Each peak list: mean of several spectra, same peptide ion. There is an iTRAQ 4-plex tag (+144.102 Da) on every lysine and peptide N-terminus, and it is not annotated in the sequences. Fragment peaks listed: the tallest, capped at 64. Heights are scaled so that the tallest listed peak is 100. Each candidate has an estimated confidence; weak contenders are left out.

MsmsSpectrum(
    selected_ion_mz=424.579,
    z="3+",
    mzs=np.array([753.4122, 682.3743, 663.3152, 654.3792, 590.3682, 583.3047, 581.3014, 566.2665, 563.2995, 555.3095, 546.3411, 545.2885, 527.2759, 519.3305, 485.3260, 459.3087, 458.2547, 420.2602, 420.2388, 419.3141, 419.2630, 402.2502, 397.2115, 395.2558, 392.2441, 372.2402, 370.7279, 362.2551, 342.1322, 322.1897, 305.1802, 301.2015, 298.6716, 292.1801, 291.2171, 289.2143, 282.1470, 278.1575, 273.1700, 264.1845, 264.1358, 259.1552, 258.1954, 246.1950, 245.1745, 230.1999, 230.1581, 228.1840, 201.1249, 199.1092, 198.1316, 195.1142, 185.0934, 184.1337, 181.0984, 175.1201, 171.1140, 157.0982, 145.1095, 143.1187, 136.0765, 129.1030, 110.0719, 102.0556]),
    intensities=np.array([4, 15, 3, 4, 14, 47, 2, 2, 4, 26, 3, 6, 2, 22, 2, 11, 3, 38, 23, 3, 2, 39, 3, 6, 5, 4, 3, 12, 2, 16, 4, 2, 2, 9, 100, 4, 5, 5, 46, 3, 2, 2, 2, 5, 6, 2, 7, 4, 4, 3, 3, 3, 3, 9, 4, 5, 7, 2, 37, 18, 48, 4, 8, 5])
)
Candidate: QFYVAVEK
Confidence: firm
Modified residues: only the fixed ones; Chemical formula: C55[13C]6H94N12[15N]2O15; Order taken from the database: none
Assignments: 102.0556 = immonium E, 136.0765 = immonium Y, 143.1187 = internal-VA-CO, 145.1095 = tag ion, 171.1140 = internal-VA, 245.1745 = a1, 273.1700 = b1, 291.2171 = y1, 392.2441 = a2, 402.2502 = y2-H2O, 420.2388 = b2, 420.2602 = y2, 519.3305 = y3, 555.3095 = a3, 583.3047 = b3, 590.3682 = y4, 654.3792 = a4, 682.3743 = b4, 753.4122 = b5

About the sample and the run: The sample derives from Plasmodium falciparum. Peptides were fragmented with HCD.